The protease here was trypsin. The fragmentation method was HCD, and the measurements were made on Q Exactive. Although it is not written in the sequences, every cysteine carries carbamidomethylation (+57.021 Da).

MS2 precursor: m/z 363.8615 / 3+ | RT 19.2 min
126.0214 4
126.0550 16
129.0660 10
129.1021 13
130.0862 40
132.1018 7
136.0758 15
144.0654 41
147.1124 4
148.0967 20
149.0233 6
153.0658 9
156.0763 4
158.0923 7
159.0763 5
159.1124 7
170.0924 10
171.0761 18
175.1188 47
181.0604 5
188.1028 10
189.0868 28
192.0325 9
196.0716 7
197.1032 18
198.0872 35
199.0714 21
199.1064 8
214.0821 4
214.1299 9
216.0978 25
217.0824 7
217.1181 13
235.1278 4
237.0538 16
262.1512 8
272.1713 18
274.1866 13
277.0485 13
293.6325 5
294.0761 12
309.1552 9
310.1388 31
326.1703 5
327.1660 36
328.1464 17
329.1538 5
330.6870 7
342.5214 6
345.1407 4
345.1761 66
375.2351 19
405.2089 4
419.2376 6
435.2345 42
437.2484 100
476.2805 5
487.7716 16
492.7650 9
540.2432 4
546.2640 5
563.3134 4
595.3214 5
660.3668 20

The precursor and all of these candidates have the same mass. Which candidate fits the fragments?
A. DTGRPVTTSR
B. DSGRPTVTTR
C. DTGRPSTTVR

Choice C, DTGRPSTTVR.

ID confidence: very high, 99%
Peaks accounted for: 437.2484 [y8++], 175.1188 [y1], 189.0868 [a2], 199.0714 [b2-H2O], 660.3668 [y6], 375.2351 [y3], 487.7716 [y9++], 274.1866 [y2], 158.0923 [y1-NH3], 217.0824 [b2], 330.6870 [y6++], 476.2805 [y4], 563.3134 [y5]